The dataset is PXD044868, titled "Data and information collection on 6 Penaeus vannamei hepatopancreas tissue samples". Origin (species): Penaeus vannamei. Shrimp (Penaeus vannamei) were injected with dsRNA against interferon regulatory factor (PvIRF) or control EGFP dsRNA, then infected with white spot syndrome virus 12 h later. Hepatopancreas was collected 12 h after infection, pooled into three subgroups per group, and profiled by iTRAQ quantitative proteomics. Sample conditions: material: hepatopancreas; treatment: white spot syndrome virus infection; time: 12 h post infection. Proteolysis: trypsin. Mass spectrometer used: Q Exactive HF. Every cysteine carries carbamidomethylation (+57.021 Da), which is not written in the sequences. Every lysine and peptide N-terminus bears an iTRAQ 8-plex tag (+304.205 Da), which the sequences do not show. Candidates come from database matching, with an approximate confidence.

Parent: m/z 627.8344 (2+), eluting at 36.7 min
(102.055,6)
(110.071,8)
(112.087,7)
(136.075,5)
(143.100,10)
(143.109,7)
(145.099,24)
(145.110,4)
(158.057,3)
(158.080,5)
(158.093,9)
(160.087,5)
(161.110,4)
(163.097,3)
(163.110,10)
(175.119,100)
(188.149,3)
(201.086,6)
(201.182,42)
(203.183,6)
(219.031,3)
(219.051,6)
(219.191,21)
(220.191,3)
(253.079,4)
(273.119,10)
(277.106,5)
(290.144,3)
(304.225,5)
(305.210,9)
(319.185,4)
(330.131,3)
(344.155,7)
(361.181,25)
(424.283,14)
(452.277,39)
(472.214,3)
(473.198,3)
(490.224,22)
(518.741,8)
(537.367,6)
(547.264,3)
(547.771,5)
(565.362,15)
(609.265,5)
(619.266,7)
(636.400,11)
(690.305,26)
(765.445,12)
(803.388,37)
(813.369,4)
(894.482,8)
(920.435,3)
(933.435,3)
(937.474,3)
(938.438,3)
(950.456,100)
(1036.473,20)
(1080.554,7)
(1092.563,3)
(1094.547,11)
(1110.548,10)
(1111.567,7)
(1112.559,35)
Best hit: FLAEEADR
How sure: 0.99
Alternatives: nothing close
PTMs: only the fixed ones
Formula: C48[13C]7H87N14[15N]O18
Monoisotopic mass: 1253.6559 Da
Bonds covered: 7 of 7
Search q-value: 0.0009
Observed mass: 1253.654 Da
Order not shown by the fragments: none
Peak assignments:
102.055,E immonium
112.087,R-NH3 immonium
158.093,y(1)-NH3
175.119,y(1)
201.086,internal AE
273.119,y(2)-NH3
290.144,y(2)
305.210,whole tag
330.131,internal AEE
344.155,y(3)-NH3
361.181,y(3)
424.283,a(1)
452.277,b(1)
472.214,y(4)-H2O
473.198,y(4)-NH3
490.224,y(4)
537.367,a(2)
565.362,b(2)
619.266,y(5)
636.400,b(3)
690.305,y(6)
765.445,b(4)
803.388,y(7)
894.482,b(5)
1080.554,b(7)